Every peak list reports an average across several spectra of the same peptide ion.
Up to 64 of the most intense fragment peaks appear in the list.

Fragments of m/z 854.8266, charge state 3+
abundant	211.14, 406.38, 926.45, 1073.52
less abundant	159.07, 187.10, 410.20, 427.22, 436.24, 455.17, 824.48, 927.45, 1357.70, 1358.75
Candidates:
  KPLSVELGPGILGN(+0.98)IFDGIQRPLK | 50%
  KPLSVELGPGILGNIFDGIQ(+0.98)RPLK | 10%
These differ only in where the modification sits.
Interpreted peaks, taking the likeliest candidate:
- y9, 1073.52
- y8, 926.45
- y7^2+, 406.38
- y8 13C, 927.45
- b8, 824.48

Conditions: Source species: Zea mays. The fragmentation method was HCD. Expect fragment mass errors of up to 0.5 m/z.